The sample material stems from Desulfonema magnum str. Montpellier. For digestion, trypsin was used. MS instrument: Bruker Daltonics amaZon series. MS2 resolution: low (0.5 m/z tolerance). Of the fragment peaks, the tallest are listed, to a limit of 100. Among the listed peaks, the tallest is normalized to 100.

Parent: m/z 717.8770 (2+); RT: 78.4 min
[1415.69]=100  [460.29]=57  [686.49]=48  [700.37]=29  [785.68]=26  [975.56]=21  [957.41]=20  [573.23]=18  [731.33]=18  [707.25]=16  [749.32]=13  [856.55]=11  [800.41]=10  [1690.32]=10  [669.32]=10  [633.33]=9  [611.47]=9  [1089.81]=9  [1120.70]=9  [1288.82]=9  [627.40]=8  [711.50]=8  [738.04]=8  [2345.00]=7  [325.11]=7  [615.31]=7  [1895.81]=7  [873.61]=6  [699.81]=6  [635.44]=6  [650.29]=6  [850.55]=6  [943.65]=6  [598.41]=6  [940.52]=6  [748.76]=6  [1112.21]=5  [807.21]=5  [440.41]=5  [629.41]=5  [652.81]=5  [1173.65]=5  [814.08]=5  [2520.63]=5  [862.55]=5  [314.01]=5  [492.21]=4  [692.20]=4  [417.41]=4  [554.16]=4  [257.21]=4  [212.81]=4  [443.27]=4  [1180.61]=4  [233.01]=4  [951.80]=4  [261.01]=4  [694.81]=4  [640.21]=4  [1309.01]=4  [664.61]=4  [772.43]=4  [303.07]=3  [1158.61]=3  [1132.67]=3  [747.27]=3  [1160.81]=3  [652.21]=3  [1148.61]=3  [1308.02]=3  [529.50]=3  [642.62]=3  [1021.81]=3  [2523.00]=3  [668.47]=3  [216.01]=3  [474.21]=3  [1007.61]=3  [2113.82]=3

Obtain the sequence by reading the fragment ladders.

The neutral mass of the precursor (m/z 717.8770, 2+) is 1433.739 Da.

The y series goes from the C-terminus, and its starting value is water plus a proton (19.018):
y? 460.29: +441.27 = a gap, left open
y? 573.23: +112.94 = L/I
y? 686.49: +113.26 = L/I
y? 785.68: +99.19 = V
y? 856.55: +70.87 = A
y? 943.65: +87.10 = S
Difference between MH+ and the last y ion: 491.10 = a gap, left open

From the N-terminus, the b series, with one proton (1.007) as its origin:
b? 492.21: +491.20 = a gap, left open
b? 650.29: +158.08 = a gap consistent with A + S, or G + T
b? 749.32: +99.03 = V
b? 862.55: +113.23 = L/I
b? 975.56: +113.01 = L/I
b? 1089.81: +114.25 = N
b? 1160.81: +71.00 = A
b? 1288.82: +128.01 = K/Q
Delta (MH+ - H2O - last b): 127.92 = K/Q

These steps get as far as [gap 491.20]SAVLLNA(K/Q)(K/Q), leaving the gaps open. L stands for leucine or isoleucine, which have the same mass.

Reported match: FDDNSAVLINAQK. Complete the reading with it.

- FDDN: calculated 491.165, observed 491.20
Peptide mass: 1433.715 Da (calculated).

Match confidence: 99%
Peak annotations: 257.21 y2-18; 443.27 y4-17; 460.29 y4; 474.21 b4-18; 492.21 b4; 529.50 y10(2+); 573.23 y5; 633.33 b6-17; 635.44 y12-18(2+); 650.29 b6; 668.47 y6-18; 669.32 y6-17; 686.49 y6; 731.33 b7-18; 749.32 b7; 785.68 y7; 856.55 y8; 862.55 b8; 943.65 y9; 957.41 b9-18; 975.56 b9; 1089.81 b10; 1132.67 a11; 1160.81 b11; 1288.82 b12